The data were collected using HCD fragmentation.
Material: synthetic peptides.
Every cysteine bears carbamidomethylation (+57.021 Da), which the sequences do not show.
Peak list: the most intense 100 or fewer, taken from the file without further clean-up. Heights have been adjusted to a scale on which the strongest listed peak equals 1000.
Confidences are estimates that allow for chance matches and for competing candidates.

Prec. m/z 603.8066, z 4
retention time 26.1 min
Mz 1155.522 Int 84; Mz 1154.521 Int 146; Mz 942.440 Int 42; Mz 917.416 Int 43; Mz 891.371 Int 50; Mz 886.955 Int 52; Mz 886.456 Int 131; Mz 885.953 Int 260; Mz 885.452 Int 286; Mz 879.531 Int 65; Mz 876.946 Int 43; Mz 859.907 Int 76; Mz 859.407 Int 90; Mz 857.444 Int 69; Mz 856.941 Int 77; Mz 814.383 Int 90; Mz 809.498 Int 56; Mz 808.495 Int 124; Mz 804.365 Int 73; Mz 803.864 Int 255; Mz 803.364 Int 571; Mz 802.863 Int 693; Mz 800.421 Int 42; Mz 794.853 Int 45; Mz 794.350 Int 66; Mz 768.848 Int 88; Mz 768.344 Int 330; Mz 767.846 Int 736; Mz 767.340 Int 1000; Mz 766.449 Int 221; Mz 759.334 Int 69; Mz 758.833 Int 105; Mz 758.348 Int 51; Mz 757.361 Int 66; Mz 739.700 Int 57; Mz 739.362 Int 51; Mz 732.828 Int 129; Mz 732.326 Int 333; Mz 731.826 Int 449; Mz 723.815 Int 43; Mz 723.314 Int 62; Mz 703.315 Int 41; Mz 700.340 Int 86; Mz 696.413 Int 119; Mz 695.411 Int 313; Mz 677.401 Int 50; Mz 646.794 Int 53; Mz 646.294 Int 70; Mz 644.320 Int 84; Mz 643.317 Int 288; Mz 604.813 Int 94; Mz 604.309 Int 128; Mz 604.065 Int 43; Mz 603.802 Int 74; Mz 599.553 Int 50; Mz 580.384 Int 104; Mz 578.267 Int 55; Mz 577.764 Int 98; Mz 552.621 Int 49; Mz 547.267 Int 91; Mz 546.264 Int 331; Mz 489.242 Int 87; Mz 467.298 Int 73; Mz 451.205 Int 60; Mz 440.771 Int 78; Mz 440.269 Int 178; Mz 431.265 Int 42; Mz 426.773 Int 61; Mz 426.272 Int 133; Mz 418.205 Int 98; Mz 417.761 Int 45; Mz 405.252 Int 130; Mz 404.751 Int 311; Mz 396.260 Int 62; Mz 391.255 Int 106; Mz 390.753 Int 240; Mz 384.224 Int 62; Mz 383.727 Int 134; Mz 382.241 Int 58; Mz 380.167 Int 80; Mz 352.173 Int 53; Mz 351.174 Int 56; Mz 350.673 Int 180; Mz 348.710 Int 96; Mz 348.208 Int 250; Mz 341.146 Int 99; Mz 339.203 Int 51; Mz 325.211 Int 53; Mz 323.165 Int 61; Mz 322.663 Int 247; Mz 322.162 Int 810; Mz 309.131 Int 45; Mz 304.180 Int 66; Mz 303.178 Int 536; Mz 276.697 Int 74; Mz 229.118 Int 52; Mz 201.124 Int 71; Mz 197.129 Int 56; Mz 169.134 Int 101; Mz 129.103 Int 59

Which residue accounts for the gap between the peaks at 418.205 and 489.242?
Peak-to-peak difference 71.037; matches alanine (A), residue mass 71.037.

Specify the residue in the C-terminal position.
Arginine, symbol R.

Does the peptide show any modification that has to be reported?
No, none.

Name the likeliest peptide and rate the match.
PVKAALDLAAGNHPDQGGGPGADQR
Match confidence: almost certain, 99%

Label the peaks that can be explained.
169.134 = a2 | 197.129 = b2 | 201.124 = internal LD-CO | 229.118 = internal LD | 303.178 = y2 | 304.180 = y2+i | 309.131 = internal GNH | 322.162 = y6²⁺ | 322.663 = y6²⁺+i | 323.165 = y6²⁺+2i | 339.203 = b7-H2O²⁺ | 341.146 = internal PDQ | 348.208 = b7²⁺ | 348.710 = b7²⁺+i | 350.673 = y7²⁺ | 351.174 = y7²⁺+i | 380.167 = internal AGNH | 396.260 = b4 | 404.751 = b8²⁺ | 405.252 = b8²⁺+i | 418.205 = y3 | 431.265 = b9-H2O²⁺ | 440.269 = b9²⁺ | 440.771 = b9²⁺+i | 467.298 = b5 | 489.242 = y4 | 546.264 = y5 | 547.267 = y5+i | 552.621 = b17³⁺ | 577.764 = y12²⁺ | 578.267 = y12²⁺+i | 580.384 = b6 | 599.553 = precursor-NH3⁴⁺ | 643.317 = y6 | 644.320 = y6+i | 646.294 = y13²⁺ | 646.794 = y13²⁺+i | 677.401 = b7-H2O | 695.411 = b7 | 696.413 = b7+i | 700.340 = y7 | 703.315 = y14²⁺ | 723.314 = y15-NH3²⁺ | 723.815 = y15-NH3²⁺+i | 731.826 = y15²⁺ | 732.326 = y15²⁺+i | 732.828 = y15²⁺+2i | 739.362 = y23³⁺ | 739.700 = y23³⁺+i | 757.361 = y8 | 758.833 = y16-NH3²⁺ | 759.334 = y16-NH3²⁺+i | 767.340 = y16²⁺ | 767.846 = y16²⁺+i | 768.344 = y16²⁺+2i | 768.848 = y16²⁺+3i | 794.350 = y17-NH3²⁺ | 794.853 = y17-NH3²⁺+i | 802.863 = y17²⁺ | 803.364 = y17²⁺+i | 803.864 = y17²⁺+2i | 804.365 = y17²⁺+3i | 808.495 = b8 | 809.498 = b8+i | 814.383 = y9 | 856.941 = b18²⁺ | 857.444 = b18²⁺+i | 859.407 = y18²⁺ | 859.907 = y18²⁺+i | 876.946 = b19-NH3²⁺ | 879.531 = b9 | 885.452 = b19²⁺ | 885.953 = b19²⁺+i | 886.456 = b19²⁺+2i | 886.955 = b19²⁺+3i | 942.440 = y10 | 1154.521 = y12 | 1155.522 = y12+i

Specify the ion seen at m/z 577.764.
For m/z 577.764, the assignment is y12²⁺: the last 12 residues (PDQGGGPGADQR), charge 2+.

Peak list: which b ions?
b2, b4, b5, b6, b7, b8, b9, b17, b18 and b19.

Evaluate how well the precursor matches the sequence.
A theoretical m/z of 603.8058 puts the error at +1.3 ppm.

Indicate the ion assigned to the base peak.
m/z 767.340 is identified as y16²⁺, representing the last 16 residues (AGNHPDQGGGPGADQR), charge 2+.